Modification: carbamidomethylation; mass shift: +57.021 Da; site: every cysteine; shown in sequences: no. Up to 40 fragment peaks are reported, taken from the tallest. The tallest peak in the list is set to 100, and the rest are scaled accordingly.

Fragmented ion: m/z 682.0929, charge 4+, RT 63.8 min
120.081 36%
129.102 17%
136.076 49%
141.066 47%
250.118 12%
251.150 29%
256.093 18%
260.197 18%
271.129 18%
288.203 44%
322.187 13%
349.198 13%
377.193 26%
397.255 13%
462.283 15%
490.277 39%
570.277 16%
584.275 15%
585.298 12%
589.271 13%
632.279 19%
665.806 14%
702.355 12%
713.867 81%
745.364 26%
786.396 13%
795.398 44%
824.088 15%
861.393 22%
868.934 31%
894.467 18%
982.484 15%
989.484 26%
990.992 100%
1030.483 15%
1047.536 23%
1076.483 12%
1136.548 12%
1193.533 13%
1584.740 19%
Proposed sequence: (+43.01)-PDPAAHLPFFYGSISRAEAEEHLK [90%]
PTMs: carbamylation on the N-terminus | Molecular formula: C124H181N33O37 | Explained intensity: 73% | Organism: Homo sapiens | Order taken from the database: P3-H6, P8-F9, G12-I14, S15-E21, L23-K24
Ions assigned:
imm F	120.08
y1-H2O	129.10
imm Y	136.08
b1	141.07
internal-HL	251.15
b2	256.09
y2	260.20
internal-AHL	322.19
internal-PAAH	377.19
y3	397.26
internal-PAAHL	490.28
y10 2+	585.30
b6	632.28
y13 2+	713.87
b7	745.36
y14-H2O 2+	786.40
y14 2+	795.40
y22 3+	824.09
y15 2+	868.93
y17-NH3 2+	982.48
b9	989.48
y17 2+	990.99
y18 2+	1047.54
b10	1136.55

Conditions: The biological source of the sample is Homo sapiens. The protease here was trypsin. Fragmented using HCD.